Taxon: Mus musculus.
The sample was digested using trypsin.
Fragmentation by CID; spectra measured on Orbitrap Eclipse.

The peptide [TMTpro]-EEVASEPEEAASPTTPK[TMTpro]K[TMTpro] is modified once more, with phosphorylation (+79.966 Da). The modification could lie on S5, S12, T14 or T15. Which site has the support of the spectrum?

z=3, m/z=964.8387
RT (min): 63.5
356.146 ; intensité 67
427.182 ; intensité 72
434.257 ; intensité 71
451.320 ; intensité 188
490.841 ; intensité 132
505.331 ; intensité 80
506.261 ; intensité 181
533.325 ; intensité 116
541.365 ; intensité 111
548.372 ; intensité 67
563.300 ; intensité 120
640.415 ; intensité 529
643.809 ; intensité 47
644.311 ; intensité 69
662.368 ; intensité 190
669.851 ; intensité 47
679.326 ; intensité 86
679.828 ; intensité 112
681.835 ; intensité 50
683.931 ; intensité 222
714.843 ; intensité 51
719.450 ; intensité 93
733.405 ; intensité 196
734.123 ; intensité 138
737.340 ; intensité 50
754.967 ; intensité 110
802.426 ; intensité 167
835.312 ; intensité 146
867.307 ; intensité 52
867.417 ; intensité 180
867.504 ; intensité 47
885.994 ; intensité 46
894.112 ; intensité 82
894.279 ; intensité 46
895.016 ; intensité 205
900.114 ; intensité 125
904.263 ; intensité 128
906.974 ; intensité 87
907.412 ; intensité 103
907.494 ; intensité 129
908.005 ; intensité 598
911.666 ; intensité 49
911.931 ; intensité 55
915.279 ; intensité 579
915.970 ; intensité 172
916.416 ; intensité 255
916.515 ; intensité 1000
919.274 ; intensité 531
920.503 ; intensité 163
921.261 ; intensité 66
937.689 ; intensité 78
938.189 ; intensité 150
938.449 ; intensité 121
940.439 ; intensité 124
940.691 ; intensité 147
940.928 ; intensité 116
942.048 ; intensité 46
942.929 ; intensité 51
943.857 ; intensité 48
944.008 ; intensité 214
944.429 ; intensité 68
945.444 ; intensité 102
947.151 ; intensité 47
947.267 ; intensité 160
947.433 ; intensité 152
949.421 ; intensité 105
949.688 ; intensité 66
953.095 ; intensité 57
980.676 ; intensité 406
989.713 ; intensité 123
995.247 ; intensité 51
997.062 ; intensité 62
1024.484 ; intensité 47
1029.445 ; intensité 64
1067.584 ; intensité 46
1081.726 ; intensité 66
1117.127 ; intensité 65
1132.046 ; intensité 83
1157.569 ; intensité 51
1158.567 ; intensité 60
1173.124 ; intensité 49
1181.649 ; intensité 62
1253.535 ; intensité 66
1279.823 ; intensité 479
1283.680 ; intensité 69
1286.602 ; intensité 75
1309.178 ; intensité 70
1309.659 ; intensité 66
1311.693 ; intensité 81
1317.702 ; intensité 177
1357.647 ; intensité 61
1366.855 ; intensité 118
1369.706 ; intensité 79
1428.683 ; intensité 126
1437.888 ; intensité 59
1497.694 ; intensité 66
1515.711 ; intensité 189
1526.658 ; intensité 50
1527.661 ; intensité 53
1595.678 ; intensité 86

The modification is on S5: [TMTpro]-EEVAS[Phospho]EPEEAASPTTPK[TMTpro]K[TMTpro]. y7^2+ at 683.931, y9^2+ at 754.967 and y7 at 1366.855 will fit S5 but will not fit S12. The observation of y6^2+ at 640.415, y7^2+ at 683.931 and y6 at 1279.823 is consistent with S5 and inconsistent with T14. Putting the modification on S5 matches y6^2+ at 640.415, y7^2+ at 683.931 and y6 at 1279.823; putting it on T15 does not.

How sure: near certain, 99%
Annotated peaks: 451.32 -> y1; 980.68 -> y3; 490.84 -> y3^2+; 1081.73 -> y4; 541.37 -> y4^2+; 1279.82 -> y6; 640.42 -> y6^2+; 1366.86 -> y7; 683.93 -> y7^2+; 1437.89 -> y8; 719.45 -> y8^2+; 754.97 -> y9^2+; 997.06 -> y13^2+; 434.26 -> b1; 563.30 -> b2; 662.37 -> b3; 733.41 -> b4; 1029.45 -> b6; 1526.66 -> b11; 802.43 -> b5-98; 1157.57 -> b8-98; 1286.60 -> b9-98; 1357.65 -> b10-98; 1428.68 -> b11-98; 1515.71 -> b12-98; 1595.68 -> b12-18; 356.15 -> EPE internal; 427.18 -> PEEA internal; 1158.57 -> b8-98 isotope; 1527.66 -> b11 isotope